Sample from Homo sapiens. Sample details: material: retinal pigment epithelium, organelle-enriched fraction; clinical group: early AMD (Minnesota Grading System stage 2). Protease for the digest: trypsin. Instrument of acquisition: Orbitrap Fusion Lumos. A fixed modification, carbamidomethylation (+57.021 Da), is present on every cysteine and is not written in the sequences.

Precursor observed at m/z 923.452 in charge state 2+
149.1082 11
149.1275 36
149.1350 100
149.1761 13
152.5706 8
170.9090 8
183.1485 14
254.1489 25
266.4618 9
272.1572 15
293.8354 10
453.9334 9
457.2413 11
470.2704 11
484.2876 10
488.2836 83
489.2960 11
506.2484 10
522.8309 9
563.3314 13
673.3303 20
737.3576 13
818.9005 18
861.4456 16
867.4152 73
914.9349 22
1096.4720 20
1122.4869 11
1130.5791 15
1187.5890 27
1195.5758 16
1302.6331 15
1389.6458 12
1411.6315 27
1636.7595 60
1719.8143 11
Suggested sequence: ASIANSDGPTAGSQTPPFK
Conf.: probable
Calculated mass: 1844.8905 Da
Bonds covered: 7 of 18
Organism: Homo sapiens
Measured neutral mass: 1844.889 Da
Residues whose order the peaks leave open: A1-I3, A4-N5, P9-A11, G12-T15, P16-K19
Fragment assignments:
ion	m/z
y4	488.2836
y8	861.4456
y11	1130.5791
y12	1187.5890
y13	1302.6331
y14	1389.6458
b3	272.1572
b5	457.2413
y4-H2O	470.2704
b3-H2O	254.1489
precursor-NH3^2	914.9349